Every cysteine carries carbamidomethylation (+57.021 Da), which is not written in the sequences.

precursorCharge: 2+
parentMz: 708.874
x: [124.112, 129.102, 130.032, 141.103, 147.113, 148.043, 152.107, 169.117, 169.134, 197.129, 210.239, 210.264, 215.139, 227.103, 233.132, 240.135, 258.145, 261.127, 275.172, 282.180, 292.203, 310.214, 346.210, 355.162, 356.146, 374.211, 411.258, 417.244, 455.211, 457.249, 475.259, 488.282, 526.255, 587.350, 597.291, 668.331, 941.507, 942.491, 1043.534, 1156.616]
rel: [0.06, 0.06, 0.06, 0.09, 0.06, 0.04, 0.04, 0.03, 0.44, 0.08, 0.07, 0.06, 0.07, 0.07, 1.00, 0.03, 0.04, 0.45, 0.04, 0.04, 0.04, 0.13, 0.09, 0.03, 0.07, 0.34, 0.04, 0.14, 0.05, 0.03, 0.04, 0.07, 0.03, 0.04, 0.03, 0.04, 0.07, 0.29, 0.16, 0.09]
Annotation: [(129.102, "y1-H2O"), (147.113, "y1"), (197.129, "b2-CH4SO"), (215.139, "int. LT"), (227.103, "int. PE"), (233.132, "a2"), (258.145, "y2-NH3"), (261.127, "b2"), (275.172, "y2"), (310.214, "b3-CH4SO"), (346.210, "y3"), (356.146, "int. PEQ(+0.98)"), (374.211, "b3"), (411.258, "b4-CH4SO"), (417.244, "y4"), (455.211, "int. PEQ(+0.98)V"), (457.249, "b4-H2O"), (475.259, "b4"), (488.282, "y5"), (526.255, "int. PEQ(+0.98)VA"), (587.350, "y6"), (597.291, "int. PEQ(+0.98)VAA"), (942.491, "y9"), (1043.534, "y10"), (1156.616, "y11")]
Hits:
1. M(+15.99)ILTPEQ(+0.98)VAAAQK (confidence 0.95)
Chemical formula: C61H105N15O21S | Monoisotopic mass: 1415.7330 Da | Share of listed intensity explained: 76% | Bond coverage: 9 of 12 | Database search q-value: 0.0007 | Species: Cupriavidus necator | Order taken from the database: M1-I2, P5-Q7

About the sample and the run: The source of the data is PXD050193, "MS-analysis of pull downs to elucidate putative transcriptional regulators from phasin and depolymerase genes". The biological material was derived from Cupriavidus necator H16. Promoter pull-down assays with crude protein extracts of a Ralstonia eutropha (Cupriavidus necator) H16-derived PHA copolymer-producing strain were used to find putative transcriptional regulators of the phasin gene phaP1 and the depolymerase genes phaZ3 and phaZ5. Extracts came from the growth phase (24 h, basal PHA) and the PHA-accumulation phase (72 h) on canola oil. Recorded for this sample: strain: Re2058/pCB113 (derived from H16); material: promoter pull-down eluate from crude protein extract; medium: mineral salts medium with canola oil and urea; treatment: promoter DNA pull-down. Enzymatic digestion was performed using trypsin. The instrument in this experiment was Q Exactive HF. The software merged each recognised isotope cluster into one peak at charge 1.